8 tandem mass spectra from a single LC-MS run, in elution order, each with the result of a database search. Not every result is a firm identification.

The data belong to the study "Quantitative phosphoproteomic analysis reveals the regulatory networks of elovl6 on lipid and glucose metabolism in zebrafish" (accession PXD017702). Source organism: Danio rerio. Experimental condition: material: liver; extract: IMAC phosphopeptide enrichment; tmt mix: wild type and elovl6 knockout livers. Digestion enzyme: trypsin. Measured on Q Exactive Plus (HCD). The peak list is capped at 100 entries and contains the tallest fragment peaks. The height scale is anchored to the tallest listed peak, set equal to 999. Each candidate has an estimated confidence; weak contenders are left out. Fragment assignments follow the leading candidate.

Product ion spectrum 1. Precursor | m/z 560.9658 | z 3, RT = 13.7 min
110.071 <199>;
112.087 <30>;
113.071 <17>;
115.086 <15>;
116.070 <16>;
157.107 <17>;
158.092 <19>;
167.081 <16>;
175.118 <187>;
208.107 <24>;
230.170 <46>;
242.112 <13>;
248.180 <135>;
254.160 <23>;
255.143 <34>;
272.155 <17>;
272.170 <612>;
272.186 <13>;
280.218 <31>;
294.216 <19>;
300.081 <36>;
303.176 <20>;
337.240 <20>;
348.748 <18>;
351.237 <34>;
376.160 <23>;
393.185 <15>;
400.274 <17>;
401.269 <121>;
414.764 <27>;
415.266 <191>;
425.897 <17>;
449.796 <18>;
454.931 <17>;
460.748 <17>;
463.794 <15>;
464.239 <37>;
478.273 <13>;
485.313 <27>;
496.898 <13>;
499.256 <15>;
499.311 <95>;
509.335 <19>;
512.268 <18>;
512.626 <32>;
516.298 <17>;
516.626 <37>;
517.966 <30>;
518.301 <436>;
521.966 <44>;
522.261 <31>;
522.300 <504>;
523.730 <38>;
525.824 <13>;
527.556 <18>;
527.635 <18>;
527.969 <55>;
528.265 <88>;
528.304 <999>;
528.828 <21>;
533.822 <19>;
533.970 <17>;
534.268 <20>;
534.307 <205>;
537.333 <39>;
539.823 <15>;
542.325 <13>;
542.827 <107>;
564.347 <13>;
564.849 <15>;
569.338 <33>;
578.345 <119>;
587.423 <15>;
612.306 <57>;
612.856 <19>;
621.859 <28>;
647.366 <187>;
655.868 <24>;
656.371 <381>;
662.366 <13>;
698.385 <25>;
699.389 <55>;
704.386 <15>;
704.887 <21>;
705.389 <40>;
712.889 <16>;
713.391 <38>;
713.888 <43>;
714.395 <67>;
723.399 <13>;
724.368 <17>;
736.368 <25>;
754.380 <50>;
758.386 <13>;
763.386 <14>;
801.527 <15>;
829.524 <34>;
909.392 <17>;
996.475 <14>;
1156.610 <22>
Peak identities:
175.12 y1
272.17 y2
587.42 b1
294.22 b1^2
351.24 b2^2
829.52 b3
415.27 b3^2
463.79 b4^2
499.31 b5^2
542.83 b6^2
578.35 b7^2
621.86 b8^2
157.11 y1-18
158.09 y1-17
254.16 y2-18
255.14 y2-17
499.26 y5-98
754.38 y8-98
996.48 y10-98
533.82 b6-18^2
569.34 b7-18^2
612.86 b8-18^2
656.37 b9-98^2
801.53 a3
528.30 parent-98^3
112.09 Imm-R-17
230.17 tag ion
Putative peptide: [TMT6plex]-K[TMT6plex]NQPASASS[Phospho]PR
Match probability: 0.98

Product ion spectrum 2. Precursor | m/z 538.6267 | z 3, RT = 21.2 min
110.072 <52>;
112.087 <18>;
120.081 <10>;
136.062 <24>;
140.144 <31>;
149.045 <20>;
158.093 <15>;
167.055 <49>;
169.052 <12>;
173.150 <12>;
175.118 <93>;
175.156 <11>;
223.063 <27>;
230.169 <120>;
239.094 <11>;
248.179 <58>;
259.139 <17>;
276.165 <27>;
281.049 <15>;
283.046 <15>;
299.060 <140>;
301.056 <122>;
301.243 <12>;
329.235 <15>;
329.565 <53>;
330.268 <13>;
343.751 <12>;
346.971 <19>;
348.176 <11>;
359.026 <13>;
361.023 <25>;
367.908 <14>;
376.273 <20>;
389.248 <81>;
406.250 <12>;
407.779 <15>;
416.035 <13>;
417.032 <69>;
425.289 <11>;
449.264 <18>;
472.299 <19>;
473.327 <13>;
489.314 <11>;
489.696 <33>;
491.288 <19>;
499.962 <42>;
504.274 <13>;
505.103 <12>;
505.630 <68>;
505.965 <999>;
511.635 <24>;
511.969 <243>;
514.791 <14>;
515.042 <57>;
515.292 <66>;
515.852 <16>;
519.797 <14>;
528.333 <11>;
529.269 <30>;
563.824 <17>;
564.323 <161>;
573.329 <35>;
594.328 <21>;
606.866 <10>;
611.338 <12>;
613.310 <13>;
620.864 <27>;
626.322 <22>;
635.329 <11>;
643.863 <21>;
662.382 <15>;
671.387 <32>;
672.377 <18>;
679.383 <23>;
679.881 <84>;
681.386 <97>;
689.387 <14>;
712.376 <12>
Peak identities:
175.12 y1
276.17 y2
389.25 y3
504.27 y4
329.24 b1
343.75 b2^2
407.78 b3^2
472.30 b4^2
613.31 b6^2
158.09 y1-17
259.14 y2-17
594.33 y8-98^2
564.32 b6-98^2
620.86 b7-98^2
671.39 b8-98^2
301.24 a1
505.97 parent-98^3
112.09 Imm-R-17
230.17 tag ion
Putative peptide: [TMT6plex]-VK[TMT6plex]QES[Phospho]DITR
Match probability: 0.99

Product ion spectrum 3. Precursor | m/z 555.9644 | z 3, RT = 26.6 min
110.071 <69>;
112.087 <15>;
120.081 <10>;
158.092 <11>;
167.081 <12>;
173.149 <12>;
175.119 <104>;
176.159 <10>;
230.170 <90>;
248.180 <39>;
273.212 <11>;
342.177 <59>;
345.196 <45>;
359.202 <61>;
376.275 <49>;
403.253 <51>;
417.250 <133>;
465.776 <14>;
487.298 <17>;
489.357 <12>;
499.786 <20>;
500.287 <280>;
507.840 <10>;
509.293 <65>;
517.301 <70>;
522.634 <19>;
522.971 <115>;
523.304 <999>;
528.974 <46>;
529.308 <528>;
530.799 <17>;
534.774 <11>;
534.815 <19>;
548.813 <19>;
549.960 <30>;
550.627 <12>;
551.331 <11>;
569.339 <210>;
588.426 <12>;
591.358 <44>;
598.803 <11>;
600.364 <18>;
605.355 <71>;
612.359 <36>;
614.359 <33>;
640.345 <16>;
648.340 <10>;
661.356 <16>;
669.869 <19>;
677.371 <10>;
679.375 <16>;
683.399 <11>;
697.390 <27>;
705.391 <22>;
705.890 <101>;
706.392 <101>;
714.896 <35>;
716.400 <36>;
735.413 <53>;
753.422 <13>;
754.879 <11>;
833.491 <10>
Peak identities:
175.12 y1
359.20 y3
569.34 y5
345.20 b1
833.49 b3
417.25 b3^2
465.78 b4^2
158.09 y1-17
342.18 y3-17
551.33 y5-18
735.41 y7-98
612.36 y9-98^2
500.29 b5-98^2
548.81 b6-98^2
605.36 b7-98^2
523.30 parent-98^3
549.96 parent-18^3
112.09 Imm-R-17
230.17 tag ion
Putative peptide: [TMT6plex]-DMK[TMT6plex]PS[Phospho]PLPSR
Match probability: 0.99

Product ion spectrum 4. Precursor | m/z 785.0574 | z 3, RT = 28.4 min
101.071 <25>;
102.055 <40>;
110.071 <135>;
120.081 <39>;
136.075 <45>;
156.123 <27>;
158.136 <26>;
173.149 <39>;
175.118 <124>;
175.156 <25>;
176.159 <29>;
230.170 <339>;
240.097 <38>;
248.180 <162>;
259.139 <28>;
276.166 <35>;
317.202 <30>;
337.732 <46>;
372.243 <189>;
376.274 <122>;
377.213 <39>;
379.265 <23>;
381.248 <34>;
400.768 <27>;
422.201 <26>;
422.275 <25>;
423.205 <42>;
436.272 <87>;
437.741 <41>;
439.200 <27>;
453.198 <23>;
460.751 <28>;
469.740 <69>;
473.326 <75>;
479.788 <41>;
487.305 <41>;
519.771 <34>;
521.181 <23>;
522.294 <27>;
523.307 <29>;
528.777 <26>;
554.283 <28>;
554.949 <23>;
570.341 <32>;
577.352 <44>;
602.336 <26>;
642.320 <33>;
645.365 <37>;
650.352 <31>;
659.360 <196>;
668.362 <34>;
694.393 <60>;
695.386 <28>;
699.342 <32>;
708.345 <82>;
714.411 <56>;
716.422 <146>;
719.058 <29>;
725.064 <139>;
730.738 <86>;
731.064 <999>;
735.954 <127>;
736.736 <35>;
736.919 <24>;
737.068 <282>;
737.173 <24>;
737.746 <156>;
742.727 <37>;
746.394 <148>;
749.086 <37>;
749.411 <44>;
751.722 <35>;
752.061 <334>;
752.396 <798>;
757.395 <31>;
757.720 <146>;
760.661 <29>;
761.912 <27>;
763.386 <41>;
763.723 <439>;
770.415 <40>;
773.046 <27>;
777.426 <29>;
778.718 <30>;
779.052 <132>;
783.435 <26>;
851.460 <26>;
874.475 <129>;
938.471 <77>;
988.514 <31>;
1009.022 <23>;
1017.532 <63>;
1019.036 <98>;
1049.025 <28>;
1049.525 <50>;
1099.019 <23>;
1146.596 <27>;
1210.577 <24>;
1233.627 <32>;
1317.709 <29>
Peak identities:
175.12 y1
276.17 y2
377.21 y3
694.39 y6
938.47 y8
469.74 y8^2
1210.58 y11
317.20 b1
337.73 b2^2
528.78 b5^2
708.35 b9^2
259.14 y2-17
777.43 y7-64
874.48 y8-64
437.74 y8-64^2
988.51 y9-64
372.24 b3-98^2
436.27 b4-98^2
479.79 b5-98^2
519.77 b5-18^2
523.31 b6-98^2
602.34 b8-98^2
642.32 b8-18^2
1317.71 b9-98
659.36 b9-98^2
699.34 b9-18^2
752.40 parent-98^3
763.72 parent-64^3
779.05 parent-18^3
101.07 Imm-Q
120.08 Imm-F
230.17 tag ion
Putative peptide: [TMT6plex]-SK[TMT6plex]S[Phospho]QSSGTNPM[Oxidation]GFITTR
Match probability: 0.95

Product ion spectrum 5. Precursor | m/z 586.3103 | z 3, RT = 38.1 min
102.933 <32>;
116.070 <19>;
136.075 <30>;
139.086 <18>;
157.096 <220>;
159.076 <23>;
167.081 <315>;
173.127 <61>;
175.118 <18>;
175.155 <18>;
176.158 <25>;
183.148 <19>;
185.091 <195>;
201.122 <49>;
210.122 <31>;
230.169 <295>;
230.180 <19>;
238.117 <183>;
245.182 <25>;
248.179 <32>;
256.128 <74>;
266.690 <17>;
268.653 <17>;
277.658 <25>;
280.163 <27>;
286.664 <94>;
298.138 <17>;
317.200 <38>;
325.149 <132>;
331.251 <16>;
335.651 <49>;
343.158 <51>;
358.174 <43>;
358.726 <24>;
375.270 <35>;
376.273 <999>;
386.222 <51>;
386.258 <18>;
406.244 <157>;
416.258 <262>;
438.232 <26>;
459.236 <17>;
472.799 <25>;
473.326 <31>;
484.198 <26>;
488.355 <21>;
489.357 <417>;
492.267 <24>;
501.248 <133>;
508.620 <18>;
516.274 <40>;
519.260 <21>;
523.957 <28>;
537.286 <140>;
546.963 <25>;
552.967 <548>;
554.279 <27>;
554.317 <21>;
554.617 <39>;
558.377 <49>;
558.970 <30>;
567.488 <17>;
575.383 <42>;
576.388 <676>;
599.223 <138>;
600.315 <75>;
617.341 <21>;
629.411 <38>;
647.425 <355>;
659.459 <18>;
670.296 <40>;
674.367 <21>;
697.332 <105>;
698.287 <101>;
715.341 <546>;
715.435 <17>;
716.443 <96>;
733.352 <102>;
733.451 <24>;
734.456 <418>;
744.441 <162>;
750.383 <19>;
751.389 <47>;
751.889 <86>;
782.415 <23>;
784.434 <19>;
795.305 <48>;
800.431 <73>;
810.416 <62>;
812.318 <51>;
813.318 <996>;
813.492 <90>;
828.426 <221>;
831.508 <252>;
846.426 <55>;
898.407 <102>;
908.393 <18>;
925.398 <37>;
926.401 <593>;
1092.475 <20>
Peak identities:
376.27 y1
489.36 y2
245.18 y2^2
576.39 y3
647.43 y4
734.46 y5
831.51 y6
416.26 y6^2
472.80 y7^2
317.20 b1
484.20 b2
599.22 b3
698.29 b4
813.32 b5
926.40 b6
558.38 y3-18
629.41 y4-18
716.44 y5-18
358.73 y5-18^2
813.49 y6-18
386.22 b2-98
501.25 b3-98
600.32 b4-98
715.34 b5-98
795.31 b5-18
828.43 b6-98
908.39 b6-18
1092.48 b8-18
670.30 a4
898.41 a6
157.10 internal PS-28
159.08 internal SA
167.08 internal PS-18
173.13 internal SL-28
185.09 internal PS
201.12 internal SL
238.12 internal PSA-18
256.13 internal PSA
343.16 internal PSAS
230.17 tag ion
Putative peptide: [TMT6plex]-SS[Phospho]DVDLPSASLK[TMT6plex]
Match probability: 0.95

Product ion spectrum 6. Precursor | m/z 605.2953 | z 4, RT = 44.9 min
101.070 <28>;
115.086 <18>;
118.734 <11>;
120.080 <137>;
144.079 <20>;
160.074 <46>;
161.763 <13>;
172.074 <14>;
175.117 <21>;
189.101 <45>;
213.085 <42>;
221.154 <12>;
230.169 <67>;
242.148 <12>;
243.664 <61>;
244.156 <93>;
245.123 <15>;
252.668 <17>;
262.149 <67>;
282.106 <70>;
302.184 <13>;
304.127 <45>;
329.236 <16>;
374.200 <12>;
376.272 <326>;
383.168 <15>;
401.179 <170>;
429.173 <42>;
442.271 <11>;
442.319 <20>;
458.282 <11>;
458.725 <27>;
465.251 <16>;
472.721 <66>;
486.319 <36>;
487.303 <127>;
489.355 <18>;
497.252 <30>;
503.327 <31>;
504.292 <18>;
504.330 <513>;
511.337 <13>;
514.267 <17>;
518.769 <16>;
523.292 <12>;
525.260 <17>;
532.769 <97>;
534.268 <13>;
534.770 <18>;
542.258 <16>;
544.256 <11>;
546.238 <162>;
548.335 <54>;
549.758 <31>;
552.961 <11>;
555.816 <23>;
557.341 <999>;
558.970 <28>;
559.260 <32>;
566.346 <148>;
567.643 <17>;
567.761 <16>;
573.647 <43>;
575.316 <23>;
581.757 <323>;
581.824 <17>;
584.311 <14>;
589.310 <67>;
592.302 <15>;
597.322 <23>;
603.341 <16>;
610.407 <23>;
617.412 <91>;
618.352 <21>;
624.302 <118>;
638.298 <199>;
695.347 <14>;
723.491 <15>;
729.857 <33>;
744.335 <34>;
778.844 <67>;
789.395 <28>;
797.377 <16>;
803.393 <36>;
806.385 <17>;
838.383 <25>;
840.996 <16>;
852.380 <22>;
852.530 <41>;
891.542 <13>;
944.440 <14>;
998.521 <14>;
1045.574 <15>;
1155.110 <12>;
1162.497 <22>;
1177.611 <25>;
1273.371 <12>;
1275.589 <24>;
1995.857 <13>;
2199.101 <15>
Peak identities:
376.27 y1
504.33 y2
252.67 y2^2
617.41 y3
944.44 b5
472.72 b5^2
546.24 b6^2
1162.50 b7
581.76 b7^2
1275.59 b8
638.30 b8^2
744.34 b10^2
486.32 y2-18
487.30 y2-17
244.16 y2-17^2
1045.57 y7-98
523.29 y7-98^2
618.35 b3-98
374.20 b4-98^2
497.25 b6-98^2
532.77 b7-98^2
1177.61 b8-98
589.31 b8-98^2
695.35 b10-98^2
778.84 b11-98^2
852.38 b12-98^2
213.09 internal PD
242.15 internal IQ
101.07 Imm-Q
120.08 Imm-F
230.17 tag ion
Putative peptide: [TMT6plex]-RYS[Phospho]EVM[Oxidation]ALPDS[Phospho]FIQK[TMT6plex]
Match probability: 0.99

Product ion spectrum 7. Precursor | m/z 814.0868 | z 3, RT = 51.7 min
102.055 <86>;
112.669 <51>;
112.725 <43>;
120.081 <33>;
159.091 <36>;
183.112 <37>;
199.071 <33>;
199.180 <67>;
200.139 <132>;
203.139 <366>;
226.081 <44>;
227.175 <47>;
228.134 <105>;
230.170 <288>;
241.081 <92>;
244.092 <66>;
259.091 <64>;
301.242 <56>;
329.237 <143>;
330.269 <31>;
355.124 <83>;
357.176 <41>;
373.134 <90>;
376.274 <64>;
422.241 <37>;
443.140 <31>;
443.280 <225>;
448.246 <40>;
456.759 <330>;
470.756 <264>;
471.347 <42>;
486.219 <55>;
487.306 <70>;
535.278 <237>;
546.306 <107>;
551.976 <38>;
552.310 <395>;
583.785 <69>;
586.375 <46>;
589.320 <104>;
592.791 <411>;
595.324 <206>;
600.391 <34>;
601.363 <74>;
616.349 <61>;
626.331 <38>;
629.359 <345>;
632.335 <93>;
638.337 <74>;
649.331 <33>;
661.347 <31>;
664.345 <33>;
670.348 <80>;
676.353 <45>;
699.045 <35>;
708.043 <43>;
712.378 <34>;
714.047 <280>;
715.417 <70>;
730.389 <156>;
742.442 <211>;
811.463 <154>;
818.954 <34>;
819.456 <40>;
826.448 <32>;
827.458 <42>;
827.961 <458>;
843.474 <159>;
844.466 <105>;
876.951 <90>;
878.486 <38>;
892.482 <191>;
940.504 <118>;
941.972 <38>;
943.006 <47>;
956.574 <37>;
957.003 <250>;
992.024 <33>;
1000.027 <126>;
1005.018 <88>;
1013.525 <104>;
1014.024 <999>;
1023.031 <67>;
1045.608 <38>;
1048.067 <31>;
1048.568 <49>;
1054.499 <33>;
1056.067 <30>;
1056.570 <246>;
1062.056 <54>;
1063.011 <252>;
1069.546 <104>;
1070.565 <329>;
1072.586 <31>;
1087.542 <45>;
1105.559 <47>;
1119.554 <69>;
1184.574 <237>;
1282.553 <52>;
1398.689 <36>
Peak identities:
203.14 y2
1045.61 y7
329.24 b1
443.28 b2
629.36 b3
742.44 b4
1282.55 b8
876.95 b10^2
1063.01 b13^2
1119.55 b14^2
811.46 b5-98
940.50 b6-98
1069.55 b7-98
1184.57 b8-98
827.96 b10-98^2
892.48 b11-98^2
957.00 b12-98^2
1014.02 b13-98^2
1054.50 b13-17^2
1070.57 b14-98^2
301.24 a1
601.36 a3
199.18 internal II-28
200.14 internal NI-28
226.08 internal EN-18
227.18 internal II
228.13 internal NI
241.08 internal EE-18
244.09 internal EN
259.09 internal EE
355.12 internal EEN-18
357.18 internal ENI
373.13 internal EEN
471.35 internal LK[TMT6plex]
486.22 internal EENI
487.31 internal K[TMT6plex]E
586.38 internal DLK[TMT6plex]
600.39 internal LK[TMT6plex]E
616.35 internal K[TMT6plex]EE
715.42 internal EDLK[TMT6plex]
730.39 internal K[TMT6plex]EEN
102.06 Imm-E
159.09 Imm-W
230.17 tag ion
Putative peptide: [TMT6plex]-VNWLS[Phospho]EEDLK[TMT6plex]EENIIA
Match probability: 0.99

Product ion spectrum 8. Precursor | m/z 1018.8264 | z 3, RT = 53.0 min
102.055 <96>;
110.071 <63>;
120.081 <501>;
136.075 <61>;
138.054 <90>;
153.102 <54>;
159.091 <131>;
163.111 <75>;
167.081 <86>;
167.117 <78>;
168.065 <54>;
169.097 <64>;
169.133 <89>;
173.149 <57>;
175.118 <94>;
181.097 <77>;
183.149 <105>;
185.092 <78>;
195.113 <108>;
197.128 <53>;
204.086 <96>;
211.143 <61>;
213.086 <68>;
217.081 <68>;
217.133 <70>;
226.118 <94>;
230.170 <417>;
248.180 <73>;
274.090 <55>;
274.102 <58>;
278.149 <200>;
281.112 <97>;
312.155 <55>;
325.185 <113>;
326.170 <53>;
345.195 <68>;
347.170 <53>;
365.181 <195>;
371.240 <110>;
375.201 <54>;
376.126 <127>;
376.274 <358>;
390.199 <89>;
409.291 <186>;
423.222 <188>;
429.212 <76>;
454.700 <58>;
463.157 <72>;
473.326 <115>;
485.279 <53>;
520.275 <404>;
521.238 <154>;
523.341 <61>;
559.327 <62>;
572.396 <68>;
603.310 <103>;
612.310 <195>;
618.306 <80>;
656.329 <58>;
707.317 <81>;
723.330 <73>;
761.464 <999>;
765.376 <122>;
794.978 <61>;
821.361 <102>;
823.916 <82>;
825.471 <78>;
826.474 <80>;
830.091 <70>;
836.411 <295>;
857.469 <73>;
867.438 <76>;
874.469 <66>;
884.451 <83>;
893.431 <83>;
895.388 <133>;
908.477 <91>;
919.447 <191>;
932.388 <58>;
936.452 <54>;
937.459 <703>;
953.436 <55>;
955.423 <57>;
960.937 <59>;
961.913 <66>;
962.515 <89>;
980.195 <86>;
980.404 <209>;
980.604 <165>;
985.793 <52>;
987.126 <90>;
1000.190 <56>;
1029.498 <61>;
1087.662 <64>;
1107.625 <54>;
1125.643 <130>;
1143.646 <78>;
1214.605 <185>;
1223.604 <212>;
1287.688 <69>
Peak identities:
175.12 y1
371.24 y3
761.46 y7
1223.60 y11
612.31 y11^2
345.20 b1
618.31 b3
765.38 b4
836.41 b5
937.46 b6
1125.64 y11-98
603.31 y11-18^2
919.45 b6-18
1214.61 b9-98
326.17 internal PLD
376.13 internal PPT[Phospho]
423.22 internal PPLD
463.16 internal PPST[Phospho]
520.28 internal PPPLD
120.08 Imm-F
159.09 Imm-W
230.17 tag ion
Putative peptide: [TMT6plex]-DWSFATPPT[Phospho]PPPLDPPST[Phospho]PPPVPVR
Match probability: 0.50
Runners-up: [TMT6plex]-DWSFATPPT[Phospho]PPPLDPPS[Phospho]TPPPVPVR 0.40
Too few site-determining ions to place the modification firmly.